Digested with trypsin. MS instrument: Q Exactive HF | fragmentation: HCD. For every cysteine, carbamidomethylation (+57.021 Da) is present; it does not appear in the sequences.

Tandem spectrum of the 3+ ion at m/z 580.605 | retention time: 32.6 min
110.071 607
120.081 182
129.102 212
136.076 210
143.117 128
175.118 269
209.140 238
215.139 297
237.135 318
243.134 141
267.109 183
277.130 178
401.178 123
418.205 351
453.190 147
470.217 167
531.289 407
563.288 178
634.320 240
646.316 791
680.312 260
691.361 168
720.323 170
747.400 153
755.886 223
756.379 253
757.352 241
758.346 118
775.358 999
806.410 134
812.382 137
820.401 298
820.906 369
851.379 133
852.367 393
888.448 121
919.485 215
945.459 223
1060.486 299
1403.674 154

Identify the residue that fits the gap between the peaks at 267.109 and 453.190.
They sit 186.081 apart, and that matches tryptophan (W) (residue mass 186.079).

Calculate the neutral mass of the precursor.
Using (m/z − 1.00728) × 3, the mass is 1738.793 Da.

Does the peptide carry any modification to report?
Yes (deamidation on N6).

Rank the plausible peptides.
HEWQVN[Deamidated]GLEDIQDR [confident]

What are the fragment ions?
  110.071 Imm-H
  175.118 y(1)
  215.139 internal-LE-CO
  243.134 internal-LE
  267.109 b(2)
  401.178 y(3)-NH3
  418.205 y(3)
  453.190 b(3)
  531.289 y(4)
  646.316 y(5)
  680.312 b(5)
  757.352 y(6)-H2O
  758.346 y(6)-NH3
  775.358 y(6)
  852.367 b(7)
  888.448 y(7)
  945.459 y(8)
  1060.486 y(9)

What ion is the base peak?
m/z: 775.358 | Ion: y(6) | Description: the last 6 residues (EDIQDR), charge 1+